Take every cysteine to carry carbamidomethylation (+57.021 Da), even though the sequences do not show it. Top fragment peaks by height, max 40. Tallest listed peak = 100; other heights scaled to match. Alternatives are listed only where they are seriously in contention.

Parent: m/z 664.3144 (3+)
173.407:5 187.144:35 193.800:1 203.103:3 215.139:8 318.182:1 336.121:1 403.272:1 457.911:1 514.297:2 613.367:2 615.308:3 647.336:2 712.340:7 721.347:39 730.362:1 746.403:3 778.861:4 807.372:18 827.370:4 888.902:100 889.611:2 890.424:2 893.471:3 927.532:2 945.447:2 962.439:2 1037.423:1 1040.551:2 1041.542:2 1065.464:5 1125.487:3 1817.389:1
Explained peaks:
888.90: y14^2
721.35: y11^2
187.14: a2
807.37: y13^2
215.14: b2
712.34: y5
827.37: y6
778.86: y12^2
615.31: y9^2
945.45: y15^2
336.12: int(YGD)
Likeliest peptide: TIYGDPDRFVDTYWSR, 99%
Elemental formula: C91H127N23O28 | Theoretical neutral mass: 1989.9221 Da | Backbone bonds with an ion: 8 of 15 | Protein: Acetate--CoA ligase (acsA2, A0A0D8FRT3) | Position in protein: 477-492 | Organism: Ferrimicrobium acidiphilum | Measured neutral mass: 1989.921 Da

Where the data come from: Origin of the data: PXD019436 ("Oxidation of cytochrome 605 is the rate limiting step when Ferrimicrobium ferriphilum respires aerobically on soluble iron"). Species sampled: Ferrimicrobium acidiphilum DSM 19497. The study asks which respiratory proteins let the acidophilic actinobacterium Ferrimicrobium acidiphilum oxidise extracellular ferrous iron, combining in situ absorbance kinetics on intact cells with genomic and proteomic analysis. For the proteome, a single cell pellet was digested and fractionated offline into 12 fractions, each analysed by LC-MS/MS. Sample details: strain: DSM 19497; material: cells. Proteolysis was carried out with trypsin. Acquisition: HCD on Orbitrap Fusion.